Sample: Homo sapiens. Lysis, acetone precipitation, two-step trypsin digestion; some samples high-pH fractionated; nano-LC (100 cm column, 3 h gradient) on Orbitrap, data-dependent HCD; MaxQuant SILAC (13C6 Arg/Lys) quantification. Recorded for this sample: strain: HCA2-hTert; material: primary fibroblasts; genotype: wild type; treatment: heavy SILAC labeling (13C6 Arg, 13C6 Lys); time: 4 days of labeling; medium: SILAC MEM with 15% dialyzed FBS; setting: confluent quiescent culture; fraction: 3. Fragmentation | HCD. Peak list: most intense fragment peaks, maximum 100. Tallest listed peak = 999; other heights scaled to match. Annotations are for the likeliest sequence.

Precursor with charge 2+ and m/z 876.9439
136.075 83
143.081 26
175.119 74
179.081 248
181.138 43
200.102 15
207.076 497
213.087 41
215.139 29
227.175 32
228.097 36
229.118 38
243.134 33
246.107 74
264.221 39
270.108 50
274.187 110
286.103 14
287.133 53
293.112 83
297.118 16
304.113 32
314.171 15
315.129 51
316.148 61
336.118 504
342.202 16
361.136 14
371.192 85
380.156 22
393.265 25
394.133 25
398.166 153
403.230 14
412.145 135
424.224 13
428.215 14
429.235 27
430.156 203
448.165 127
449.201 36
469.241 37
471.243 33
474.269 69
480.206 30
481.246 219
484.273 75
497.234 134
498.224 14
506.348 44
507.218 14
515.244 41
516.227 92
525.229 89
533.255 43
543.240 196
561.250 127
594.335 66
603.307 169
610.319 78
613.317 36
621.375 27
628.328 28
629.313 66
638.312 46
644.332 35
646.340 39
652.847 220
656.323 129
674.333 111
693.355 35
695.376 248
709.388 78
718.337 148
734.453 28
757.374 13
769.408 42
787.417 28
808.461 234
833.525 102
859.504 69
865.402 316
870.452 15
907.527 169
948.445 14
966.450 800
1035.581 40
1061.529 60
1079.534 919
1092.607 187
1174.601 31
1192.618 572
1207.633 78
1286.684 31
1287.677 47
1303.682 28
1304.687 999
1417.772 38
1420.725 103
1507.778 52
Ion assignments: y1 175.12 | y2 274.19 | y3 403.23 | y4 474.27 | y5 603.31 | y6 718.34 | y7 865.40 | y8 966.45 | y9 1079.53 | y10 1192.62 | y12 1420.73 | b3 246.11 | b5 448.17 | b6 561.25 | b7 674.33 | b8 787.42 | y8-H2O 948.45 | y9-H2O 1061.53 | y10-H2O 1174.60 | b3-H2O 228.10 | b4-H2O 315.13 | b5-H2O 430.16 | b6-H2O 543.24 | b7-H2O 656.32 | b8-H2O 769.41 | b9-H2O 870.45 | a6 533.26 | a7 646.34 | LT internal 215.14 | LL internal 227.18 | DL internal 229.12 | TSD-H2O internal 286.10 | TSD internal 304.11 | SDL internal 316.15 | DLL internal 342.20 | GTSD internal 361.14 | SDLL internal 429.24
Suggested sequence: SGTSDLLLTFDEAEVR (90%)
Molecular formula: C75H121N19O29
Calculated monoisotopic mass: 1751.8578 Da
Precursor mass error: +8.8 ppm
Intensity explained: 44%
From protein: Vinculin (VCL, P18206)
Protein positions: 117-132
Measured neutral mass: 1751.873 Da
Order taken from the database: S1-T3